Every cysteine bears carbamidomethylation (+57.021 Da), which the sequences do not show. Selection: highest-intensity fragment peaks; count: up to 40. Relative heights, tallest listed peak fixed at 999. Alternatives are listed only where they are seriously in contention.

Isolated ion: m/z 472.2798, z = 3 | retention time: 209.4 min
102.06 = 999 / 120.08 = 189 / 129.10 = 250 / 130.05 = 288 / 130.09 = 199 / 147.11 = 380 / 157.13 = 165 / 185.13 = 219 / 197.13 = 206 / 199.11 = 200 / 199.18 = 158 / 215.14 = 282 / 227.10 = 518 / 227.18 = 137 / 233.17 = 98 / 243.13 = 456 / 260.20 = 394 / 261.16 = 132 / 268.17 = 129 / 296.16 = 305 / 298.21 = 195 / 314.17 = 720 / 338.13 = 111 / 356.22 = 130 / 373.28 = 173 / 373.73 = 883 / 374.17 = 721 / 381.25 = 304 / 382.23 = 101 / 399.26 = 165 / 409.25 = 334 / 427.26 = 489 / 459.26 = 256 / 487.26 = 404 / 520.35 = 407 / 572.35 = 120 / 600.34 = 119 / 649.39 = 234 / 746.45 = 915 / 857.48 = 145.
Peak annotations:
y1 +K 147.11
y2 +L 260.20
y3 +I 373.28
y4 +F 520.35
y5 +E 649.39
y6 +P 746.45
y6++ 373.73
b2 +EL 243.13
b3 +A 314.17
b4 +L 427.26
y1-H2O 129.10
y1-NH3 130.09
y7-H2O 857.48
b3-H2O 296.16
b4-H2O 409.25
a1 102.06
a2 215.14
a4 399.26
internal LA-CO 157.13
internal LA 185.13
internal EP-CO 199.11
internal LL-CO 199.18
internal EP 227.10
internal LL 227.18
internal FI-CO 233.17
internal FI 261.16
internal LAL 298.21
internal LLE 356.22
internal PEF 374.17
internal PEFI 487.26
internal PEFIL 600.34
imm. F 120.08
Candidate: ELALLEPEFILK
Match confidence: 99%
Cleavages seen: 9 of 11 | Precursor neutral mass: 1413.818 Da

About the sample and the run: The biological material was derived from Homo sapiens. Conditions of this sample: material: colorectal tissue, microdissected cells (FFPE); clinical group: adenoma. Protease used: trypsin. These are HCD spectra.